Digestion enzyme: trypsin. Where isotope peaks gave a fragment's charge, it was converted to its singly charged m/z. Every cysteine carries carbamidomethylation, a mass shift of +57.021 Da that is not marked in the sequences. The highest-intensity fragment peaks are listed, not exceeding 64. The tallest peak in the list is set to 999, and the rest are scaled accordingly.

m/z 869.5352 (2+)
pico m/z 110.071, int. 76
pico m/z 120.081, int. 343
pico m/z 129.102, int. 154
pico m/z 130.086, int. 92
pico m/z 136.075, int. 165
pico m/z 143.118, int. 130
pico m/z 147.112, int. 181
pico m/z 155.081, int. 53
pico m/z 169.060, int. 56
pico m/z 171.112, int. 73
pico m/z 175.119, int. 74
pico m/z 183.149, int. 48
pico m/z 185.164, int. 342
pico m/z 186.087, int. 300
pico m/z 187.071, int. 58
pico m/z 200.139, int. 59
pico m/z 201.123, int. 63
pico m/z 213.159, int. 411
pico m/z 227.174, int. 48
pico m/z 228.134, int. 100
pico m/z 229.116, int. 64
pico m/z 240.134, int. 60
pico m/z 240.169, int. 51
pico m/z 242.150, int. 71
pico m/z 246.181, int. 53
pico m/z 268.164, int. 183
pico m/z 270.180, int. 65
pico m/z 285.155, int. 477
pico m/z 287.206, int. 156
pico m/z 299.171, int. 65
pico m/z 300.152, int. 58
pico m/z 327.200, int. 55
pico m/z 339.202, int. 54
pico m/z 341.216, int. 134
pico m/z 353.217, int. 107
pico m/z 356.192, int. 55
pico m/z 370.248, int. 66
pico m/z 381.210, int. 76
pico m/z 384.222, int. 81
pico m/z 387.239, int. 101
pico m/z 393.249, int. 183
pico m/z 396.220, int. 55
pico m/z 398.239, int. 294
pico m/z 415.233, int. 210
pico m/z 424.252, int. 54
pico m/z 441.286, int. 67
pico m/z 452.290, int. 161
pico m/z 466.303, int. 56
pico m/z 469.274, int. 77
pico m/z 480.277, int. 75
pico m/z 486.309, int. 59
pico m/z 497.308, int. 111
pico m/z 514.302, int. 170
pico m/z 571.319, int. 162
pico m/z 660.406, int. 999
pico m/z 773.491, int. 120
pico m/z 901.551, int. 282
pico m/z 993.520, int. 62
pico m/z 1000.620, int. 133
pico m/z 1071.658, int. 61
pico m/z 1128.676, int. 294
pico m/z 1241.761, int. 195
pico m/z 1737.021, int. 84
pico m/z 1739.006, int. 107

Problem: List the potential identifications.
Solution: {"LVGQVLGAVGALPGIFVK": "99%"}

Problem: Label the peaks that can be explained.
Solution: 120.081: imm F; 129.102: y1-H2O+; 130.086: y1-NH3+; 143.118: int(LG-CO); 147.112: y1+; 155.081: int(PG); 171.112: int(LG); 185.164: a2+; 186.087: int(GQ); 200.139: int(QV-CO); 213.159: b2+; 228.134: int(QV); 242.150: int(LGA); 246.181: y2+; 268.164: int(LPG); 270.180: b3+; 285.155: int(VGQ); 299.171: int(AVGA); 339.202: int(GALP); 341.216: int(QVL); 381.210: b4-NH3+; 384.222: int(VGQV); 393.249: y3+; 398.239: b4+; 415.233: int(PGIF); 480.277: b5-NH3+; 497.308: b5+; 514.302: int(PGIFV); 660.406: y6+; 773.491: y7+; 901.551: y9+; 1000.620: y10+; 1071.658: y11+; 1128.676: y12+; 1241.761: y13+